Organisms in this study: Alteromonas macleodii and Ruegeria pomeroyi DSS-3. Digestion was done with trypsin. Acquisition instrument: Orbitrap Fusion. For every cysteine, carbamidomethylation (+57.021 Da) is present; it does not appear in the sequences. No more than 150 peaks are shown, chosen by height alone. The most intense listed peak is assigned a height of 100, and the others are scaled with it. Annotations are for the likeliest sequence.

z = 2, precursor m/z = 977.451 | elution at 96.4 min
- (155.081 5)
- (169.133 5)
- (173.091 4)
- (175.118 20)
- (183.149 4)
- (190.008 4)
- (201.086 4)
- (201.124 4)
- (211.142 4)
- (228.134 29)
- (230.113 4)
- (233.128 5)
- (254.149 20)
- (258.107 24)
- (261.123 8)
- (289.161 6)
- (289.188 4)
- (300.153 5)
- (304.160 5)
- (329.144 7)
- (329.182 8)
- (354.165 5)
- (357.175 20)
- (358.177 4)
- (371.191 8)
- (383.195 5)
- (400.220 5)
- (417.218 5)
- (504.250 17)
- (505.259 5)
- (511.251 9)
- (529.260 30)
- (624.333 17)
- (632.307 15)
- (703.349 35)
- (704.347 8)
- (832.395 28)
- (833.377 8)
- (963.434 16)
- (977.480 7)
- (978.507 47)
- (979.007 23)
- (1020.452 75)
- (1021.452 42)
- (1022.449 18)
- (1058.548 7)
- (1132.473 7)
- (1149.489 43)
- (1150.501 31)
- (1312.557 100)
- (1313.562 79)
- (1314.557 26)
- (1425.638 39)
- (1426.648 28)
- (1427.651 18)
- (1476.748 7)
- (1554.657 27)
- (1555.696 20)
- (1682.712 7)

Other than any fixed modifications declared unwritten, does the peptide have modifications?
Negative.

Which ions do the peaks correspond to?
1312.557 y11
1313.562 y11 iso1
1020.452 y9
1149.489 y10
1021.452 y9 iso1
1425.638 y12
703.349 y6
1150.501 y10 iso1
529.260 b5
228.134 VQ internal
832.395 y7
1426.648 y12 iso1
1554.657 y13
1314.557 y11 iso2
258.107 QE internal
254.149 b3-H2O
357.175 VQE internal
175.118 y1
1022.449 y9 iso2
1427.651 y12 iso2
504.250 y4
624.333 b6-H2O
963.434 y8
632.307 y5
511.251 b5-H2O
704.347 y6 iso1
371.191 QEI internal
329.182 TVQ internal
329.144 EAQ internal
1132.473 y10-NH3
289.161 y2
155.081 b2-H2O
400.220 b4
417.218 y3
383.195 b4-NH3
358.177 VQE internal iso1
201.124 TV internal
230.113 QE-CO internal
201.086 EA internal
173.091 b2

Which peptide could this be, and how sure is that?
ATVQEIYEGMEAQSQNR
Est. probability: 99%

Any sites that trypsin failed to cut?
None.